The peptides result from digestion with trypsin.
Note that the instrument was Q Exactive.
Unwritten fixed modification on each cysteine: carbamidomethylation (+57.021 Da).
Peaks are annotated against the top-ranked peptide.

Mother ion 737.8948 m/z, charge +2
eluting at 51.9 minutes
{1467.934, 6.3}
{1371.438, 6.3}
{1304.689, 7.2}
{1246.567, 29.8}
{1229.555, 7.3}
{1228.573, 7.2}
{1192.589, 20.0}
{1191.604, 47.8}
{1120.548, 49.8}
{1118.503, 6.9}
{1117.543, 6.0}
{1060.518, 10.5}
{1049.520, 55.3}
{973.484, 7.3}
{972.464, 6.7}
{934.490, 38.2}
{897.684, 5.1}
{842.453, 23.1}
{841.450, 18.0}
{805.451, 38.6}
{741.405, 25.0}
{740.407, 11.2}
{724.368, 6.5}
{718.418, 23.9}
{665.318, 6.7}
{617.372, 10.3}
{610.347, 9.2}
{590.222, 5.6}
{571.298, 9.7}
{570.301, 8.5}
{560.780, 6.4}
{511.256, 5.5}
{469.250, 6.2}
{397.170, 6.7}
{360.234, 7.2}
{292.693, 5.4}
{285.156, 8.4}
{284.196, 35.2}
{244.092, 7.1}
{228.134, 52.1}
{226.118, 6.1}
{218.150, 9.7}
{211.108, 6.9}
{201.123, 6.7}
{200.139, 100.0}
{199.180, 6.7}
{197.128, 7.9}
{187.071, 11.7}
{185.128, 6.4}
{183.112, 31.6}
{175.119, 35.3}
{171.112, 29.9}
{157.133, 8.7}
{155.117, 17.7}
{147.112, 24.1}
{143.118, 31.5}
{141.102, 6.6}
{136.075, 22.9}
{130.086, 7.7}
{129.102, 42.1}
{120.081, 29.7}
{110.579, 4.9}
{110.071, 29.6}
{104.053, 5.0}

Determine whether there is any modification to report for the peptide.
Modifications to report: none.

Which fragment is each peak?
175.12: y1 +R | 360.23: y3 +GK | 617.37: y6 +GSI | 718.42: y7 +T | 805.45: y8 +S | 934.49: y9 +E | 1049.52: y10 +D | 1120.55: y11 +A | 560.78: y11²⁺ | 1191.60: y12 +A | 1304.69: y13 +L | 171.11: b2 +GI | 284.20: b3 +L | 143.12: a2

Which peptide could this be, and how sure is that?
GILAADESTGSIGKR [very strong, 99%]
Further peaks fit a co-eluting peptide: NLGESMTGITNHAK [z=2] - 147.11: y1 | 218.15: y2 | 228.13: b2 | 285.16: b3 | 469.25: y4 | 570.30: y5 | 740.41: y7 | 841.45: y8